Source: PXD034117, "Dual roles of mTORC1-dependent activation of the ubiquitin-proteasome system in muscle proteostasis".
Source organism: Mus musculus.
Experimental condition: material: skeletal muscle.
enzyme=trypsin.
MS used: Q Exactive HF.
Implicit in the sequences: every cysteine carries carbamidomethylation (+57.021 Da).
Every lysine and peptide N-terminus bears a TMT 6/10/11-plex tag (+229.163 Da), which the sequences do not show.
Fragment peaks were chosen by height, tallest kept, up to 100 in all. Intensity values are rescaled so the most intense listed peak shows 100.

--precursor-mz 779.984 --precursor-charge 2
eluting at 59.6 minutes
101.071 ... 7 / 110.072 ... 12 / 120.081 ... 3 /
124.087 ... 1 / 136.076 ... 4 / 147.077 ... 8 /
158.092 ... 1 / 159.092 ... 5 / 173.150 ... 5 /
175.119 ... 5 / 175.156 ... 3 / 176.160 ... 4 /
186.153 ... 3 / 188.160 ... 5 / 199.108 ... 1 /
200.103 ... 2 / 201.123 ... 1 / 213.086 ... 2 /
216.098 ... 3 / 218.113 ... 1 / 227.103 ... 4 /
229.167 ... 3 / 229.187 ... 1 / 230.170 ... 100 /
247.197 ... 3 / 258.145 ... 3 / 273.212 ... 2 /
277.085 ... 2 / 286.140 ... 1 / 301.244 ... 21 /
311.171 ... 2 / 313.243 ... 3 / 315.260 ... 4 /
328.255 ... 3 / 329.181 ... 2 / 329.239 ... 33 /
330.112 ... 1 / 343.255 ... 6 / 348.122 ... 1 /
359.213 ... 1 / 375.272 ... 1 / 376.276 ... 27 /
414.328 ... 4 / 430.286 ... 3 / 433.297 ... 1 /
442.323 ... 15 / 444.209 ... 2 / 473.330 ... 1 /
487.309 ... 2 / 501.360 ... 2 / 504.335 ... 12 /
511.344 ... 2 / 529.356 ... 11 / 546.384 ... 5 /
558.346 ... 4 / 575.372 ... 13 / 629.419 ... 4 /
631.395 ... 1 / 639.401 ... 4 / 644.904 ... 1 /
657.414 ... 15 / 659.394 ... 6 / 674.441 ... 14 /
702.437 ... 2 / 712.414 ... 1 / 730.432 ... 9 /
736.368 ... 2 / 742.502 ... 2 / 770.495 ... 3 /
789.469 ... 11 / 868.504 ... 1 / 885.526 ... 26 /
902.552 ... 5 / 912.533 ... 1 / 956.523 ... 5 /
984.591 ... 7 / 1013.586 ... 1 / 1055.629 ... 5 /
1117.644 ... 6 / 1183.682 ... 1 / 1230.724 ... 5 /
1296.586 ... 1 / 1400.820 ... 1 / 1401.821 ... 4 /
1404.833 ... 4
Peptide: VLSQIDVAQK
Conf.: very strong
Backbone bonds with an ion: 9 of 9 | Protein: Dystrophin (Dmd, P11531) | Residues: 1442-1451 | Taxon: Mus musculus | Observed mass: 1557.953 Da | Order not shown by the fragments: none
Peak assignments: [(376.276, "y1+"), (504.335, "y2+"), (575.372, "y3+"), (674.441, "y4+"), (789.469, "y5+"), (902.552, "y6+"), (1117.644, "y8+"), (1230.724, "y9+"), (329.239, "b1+"), (442.323, "b2+"), (529.356, "b3+"), (657.414, "b4+"), (770.495, "b5+"), (885.526, "b6+"), (984.591, "b7+"), (1055.629, "b8+"), (1183.682, "b9+"), (487.309, "y2-NH3+"), (558.346, "y3-NH3+"), (1013.586, "y7-NH3+"), (511.344, "b3-H2O+"), (639.401, "b4-H2O+"), (868.504, "b6-NH3+"), (301.244, "a1+"), (414.328, "a2+"), (501.360, "a3+"), (629.419, "a4+"), (742.502, "a5+"), (200.103, "internal-AQ"), (201.123, "internal-LS"), (216.098, "internal-SQ"), (286.140, "internal-DVA"), (311.171, "internal-LSQ-H2O"), (329.181, "internal-LSQ"), (444.209, "internal-SQID"), (101.071, "Imm-Q"), (230.170, "intact tag")]